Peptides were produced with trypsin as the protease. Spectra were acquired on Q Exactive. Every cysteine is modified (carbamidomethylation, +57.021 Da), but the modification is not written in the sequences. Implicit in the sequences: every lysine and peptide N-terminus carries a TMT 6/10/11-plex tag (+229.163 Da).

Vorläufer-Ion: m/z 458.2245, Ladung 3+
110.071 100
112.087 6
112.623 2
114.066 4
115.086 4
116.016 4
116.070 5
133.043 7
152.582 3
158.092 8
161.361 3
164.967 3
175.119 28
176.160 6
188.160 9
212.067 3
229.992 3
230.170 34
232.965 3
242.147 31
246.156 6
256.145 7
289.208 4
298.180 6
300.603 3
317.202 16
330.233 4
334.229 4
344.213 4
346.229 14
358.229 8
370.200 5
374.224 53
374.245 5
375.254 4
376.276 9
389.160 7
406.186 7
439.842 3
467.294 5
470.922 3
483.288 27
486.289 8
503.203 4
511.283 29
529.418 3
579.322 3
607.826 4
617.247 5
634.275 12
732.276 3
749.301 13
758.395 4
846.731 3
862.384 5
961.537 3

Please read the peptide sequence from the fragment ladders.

Precursor at m/z 458.2245 and 3+, hence neutral mass 1371.652 Da.

y ions: C-terminus first, starting mass water plus a proton (19.018):
y1 175.119: +156.101 = R
y2 246.156: +71.037 = A
y3 406.186: +160.030 = C(+57.02)
y5 634.275: +228.089 = a gap that may be M + P, or N + N (this step gives no order)
y6 749.301: +115.026 = D
y7 862.384: +113.083 = L/I
Intact peptide (MH+) less the final y ion: 510.27 = residues left unassigned

b series, read from the N-terminus, beginning at a proton (1.007):
b1 317.202: +316.195 = S with the terminal +229.16
b2 374.224: +57.022 = G
b3 511.283: +137.059 = H

Putting the steps together: SGHLD[228.089]CAR. This is not a full sequence. L stands for leucine or isoleucine, which have the same mass.

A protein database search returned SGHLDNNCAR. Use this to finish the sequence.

Gap 228.089 -> NN (228.086)
Whole peptide: calculated 1371.652 Da, measured 1371.652.

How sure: 99%
Ion assignments:
ion	m/z
y(1)	175.12
y(2)	246.16
y(3)	406.19
y(5)	634.28
y(6)	749.30
y(7)	862.38
b(1)	317.20
b(2)	374.22
b(3)	511.28
b(3)++	256.15
b(5)++	370.20
y(1)-NH3	158.09
y(3)-NH3	389.16
y(4)-NH3	503.20
y(5)-NH3	617.25
y(6)-NH3	732.28
a(1)	289.21
a(2)	346.23
a(3)	483.29
H immonium	110.07
R-NH3 immonium	112.09
C(cam) immonium	133.04
tag ion	230.17